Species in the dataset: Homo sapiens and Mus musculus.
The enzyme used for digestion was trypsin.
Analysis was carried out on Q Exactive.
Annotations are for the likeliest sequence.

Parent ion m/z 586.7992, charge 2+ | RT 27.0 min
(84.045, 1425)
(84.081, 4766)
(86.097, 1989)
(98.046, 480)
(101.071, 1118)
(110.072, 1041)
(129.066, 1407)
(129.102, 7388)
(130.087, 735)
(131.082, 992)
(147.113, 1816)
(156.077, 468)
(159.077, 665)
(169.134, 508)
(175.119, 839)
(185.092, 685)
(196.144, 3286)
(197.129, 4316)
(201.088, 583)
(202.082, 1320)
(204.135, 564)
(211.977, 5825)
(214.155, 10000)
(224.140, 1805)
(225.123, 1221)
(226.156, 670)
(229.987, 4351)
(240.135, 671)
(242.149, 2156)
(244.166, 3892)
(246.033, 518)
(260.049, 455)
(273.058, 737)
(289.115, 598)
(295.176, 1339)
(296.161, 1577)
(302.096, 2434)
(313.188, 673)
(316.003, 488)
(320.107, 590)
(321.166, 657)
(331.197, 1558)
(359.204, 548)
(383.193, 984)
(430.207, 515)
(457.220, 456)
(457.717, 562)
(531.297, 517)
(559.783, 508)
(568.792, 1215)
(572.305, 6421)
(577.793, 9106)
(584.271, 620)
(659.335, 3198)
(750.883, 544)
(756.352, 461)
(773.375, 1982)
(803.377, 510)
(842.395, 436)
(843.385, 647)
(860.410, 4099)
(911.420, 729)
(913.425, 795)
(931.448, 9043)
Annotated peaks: y1 +K at 147.113, y2 +P at 244.166, y3 +S at 331.197, y6 +PGS at 572.305, y7 +S at 659.335, y8 +N at 773.375, y9 +S at 860.410, y10 +A at 931.448, b2 +QI at 242.149, b3 +A at 313.188, b9 at 842.395, y1-H2O at 129.102, y1-NH3 at 130.087, y2-H2O at 226.156, y7-H2O^2 at 321.166, y8-NH3 at 756.352, y9-NH3 at 843.385, y10-H2O^2 at 457.220, y10-NH3^2 at 457.717, b2-H2O at 224.140, b2-NH3 at 225.123, b3-H2O at 295.176, b3-NH3 at 296.161, b4-NH3 at 383.193, b6-NH3 at 584.271, b10-H2O at 911.420, a1 at 101.071, a2 at 214.155, precursor-H2O^2 at 577.793, internal AS-CO at 131.082, internal AS at 159.077, internal SP at 185.092, internal SN at 202.082, internal SNS at 289.115, immonium Q-NH3 at 84.045, immonium K-NH3 at 84.081, immonium L/I at 86.097
Putative peptide: QIASNSPGSSPK, 0.99
PTMs: none | Molecular formula: C48H81N15O19 | Matched intensity: 72% | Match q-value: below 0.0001 | From protein: Protein TANC1 (TANC1, Q9C0D5) | Taxon: Homo sapiens | Measured neutral mass: 1171.584 Da | Stretches of unproven order: Q1-I2, P7-S9